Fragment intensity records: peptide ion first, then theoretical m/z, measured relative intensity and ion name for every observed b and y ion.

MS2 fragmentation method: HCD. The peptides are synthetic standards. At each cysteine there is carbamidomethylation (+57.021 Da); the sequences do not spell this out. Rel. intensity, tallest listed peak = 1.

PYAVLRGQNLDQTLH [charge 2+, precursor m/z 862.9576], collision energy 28
(156.077, 1.00) <y1>
(261.123, 0.07) <b2>
(269.161, 0.23) <y2>
(332.160, 0.10) <b3>
(370.208, 0.10) <y3>
(431.229, 0.05) <b4>
(498.267, 0.07) <y4>
(500.272, 0.02) <b9^2>
(544.313, 0.01) <b5>
(556.814, 0.02) <b10^2>
(613.294, 0.06) <y5>
(614.328, 0.07) <b11^2>
(647.847, 0.01) <y11^2>
(678.357, 0.08) <b12^2>
(697.381, 0.02) <y12^2>
(700.414, 0.06) <b6>
(726.378, 0.02) <y6>
(728.881, 0.10) <b13^2>
(732.900, 0.04) <y13^2>
(757.436, 0.01) <b7>
(785.423, 0.02) <b14^2>
(814.431, 0.03) <y14^2>
(840.421, 0.04) <y7>
(885.494, 0.05) <b8>
(999.537, 0.04) <b9>
(1025.501, 0.03) <y9>
(1112.621, 0.07) <b10>
(1181.602, 0.02) <y10>
(1227.648, 0.25) <b11>
(1294.686, 0.02) <y11>
(1355.707, 0.06) <b12>
(1393.755, 0.01) <y12>
(1456.754, 0.09) <b13>
(1464.792, 0.02) <y13>
(1569.838, 0.26) <b14>

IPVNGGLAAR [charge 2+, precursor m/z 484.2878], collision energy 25
(175.119, 0.08) <y1>
(211.144, 0.09) <b2>
(310.213, 0.03) <b3>
(317.193, 0.01) <y3>
(379.219, 0.02) <y8^2>
(424.255, 0.01) <b4>
(427.746, 1.00) <y9^2>
(481.277, 0.01) <b5>
(487.299, 0.02) <y5>
(544.320, 0.08) <y6>
(658.363, 0.24) <y7>
(757.432, 0.17) <y8>
(793.457, 0.01) <b9>
(854.484, 0.10) <y9>

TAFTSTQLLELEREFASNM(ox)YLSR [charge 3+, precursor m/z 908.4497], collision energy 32
(173.092, 0.87) <b2>
(175.119, 0.10) <y1>
(262.151, 0.07) <y2>
(320.160, 0.37) <b3>
(375.235, 0.03) <y3>
(421.208, 0.18) <b4>
(508.240, 0.03) <b5>
(538.298, 0.05) <y4>
(685.334, 0.04) <y5>
(695.333, 0.20) <y11^2>
(759.854, 0.13) <y12^2>
(799.377, 0.06) <y6>
(816.396, 0.25) <y13^2>
(850.430, 0.06) <b8>
(880.917, 0.46) <y14^2>
(886.409, 0.12) <y7>
(919.470, 0.02) <b16^2>
(937.459, 0.65) <y15^2>
(957.446, 0.10) <y8>
(962.986, 0.16) <b17^2>
(963.515, 0.03) <b9>
(994.001, 0.54) <y16^2>
(1058.031, 0.47) <y17^2>
(1104.514, 0.06) <y9>
(1108.554, 0.54) <y18^2>
(1152.070, 1.00) <y19^2>
(1202.594, 0.98) <y20^2>
(1233.557, 0.04) <y10>
(1276.129, 0.54) <y21^2>
(1311.647, 0.04) <y22^2>

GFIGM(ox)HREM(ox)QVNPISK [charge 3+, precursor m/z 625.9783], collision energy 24
(147.113, 0.17) <y1>
(205.097, 0.19) <b2>
(234.145, 0.32) <y2>
(318.181, 0.08) <b3>
(375.203, 0.03) <b4>
(408.203, 0.05) <b7^2>
(444.282, 0.07) <y4>
(472.724, 0.04) <b8^2>
(522.238, 0.05) <b5>
(609.319, 0.15) <y10^2>
(659.297, 0.03) <b6>
(659.805, 0.09) <b11^2>
(677.848, 0.19) <y11^2>
(716.827, 0.44) <b12^2>
(751.366, 0.10) <y12^2>
(765.353, 0.11) <b13^2>
(779.877, 1.00) <y13^2>
(821.895, 0.24) <b14^2>
(836.419, 0.42) <y14^2>
(865.411, 0.06) <b15^2>